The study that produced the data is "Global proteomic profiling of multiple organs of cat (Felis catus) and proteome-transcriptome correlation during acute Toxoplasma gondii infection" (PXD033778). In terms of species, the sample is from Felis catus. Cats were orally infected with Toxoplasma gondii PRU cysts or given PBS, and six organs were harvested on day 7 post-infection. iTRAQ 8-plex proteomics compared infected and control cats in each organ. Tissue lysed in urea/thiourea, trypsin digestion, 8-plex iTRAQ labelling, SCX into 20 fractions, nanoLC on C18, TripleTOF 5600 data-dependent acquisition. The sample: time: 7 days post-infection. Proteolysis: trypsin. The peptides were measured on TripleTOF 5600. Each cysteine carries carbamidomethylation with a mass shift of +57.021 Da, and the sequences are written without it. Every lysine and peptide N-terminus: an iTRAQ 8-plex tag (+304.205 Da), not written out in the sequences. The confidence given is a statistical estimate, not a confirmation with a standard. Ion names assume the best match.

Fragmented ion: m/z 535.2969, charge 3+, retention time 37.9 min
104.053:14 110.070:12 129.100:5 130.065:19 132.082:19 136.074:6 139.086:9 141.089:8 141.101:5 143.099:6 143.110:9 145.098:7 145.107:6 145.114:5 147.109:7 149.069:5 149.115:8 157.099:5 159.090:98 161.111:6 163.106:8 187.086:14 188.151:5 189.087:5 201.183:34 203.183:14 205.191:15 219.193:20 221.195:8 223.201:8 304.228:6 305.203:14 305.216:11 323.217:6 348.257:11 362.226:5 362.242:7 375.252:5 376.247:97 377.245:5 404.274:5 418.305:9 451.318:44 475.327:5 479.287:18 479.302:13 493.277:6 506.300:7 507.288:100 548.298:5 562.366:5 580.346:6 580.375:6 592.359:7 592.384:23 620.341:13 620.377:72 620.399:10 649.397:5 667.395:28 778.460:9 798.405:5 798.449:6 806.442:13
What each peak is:
451.318,y1 +K
667.395,y3 +SE
376.247,b1 +A
507.288,b2 +M
620.377,b3 +L
806.442,b4 +W
348.257,a1
479.302,a2
592.384,a3
778.460,a4
104.053,imm. M
159.090,imm. W
Interpretation: AMLWMSEK
Confidence in the match: 0.99
Molecular formula: C58[13C]14H118N16[15N]2O18S2
Precursor mass error: -2.2 ppm
Bonds covered: 6 of 7
From protein: ATP-dependent 6-phosphofructokinase (PFKL, A0ABI7XWV2)
Position in protein: 719-726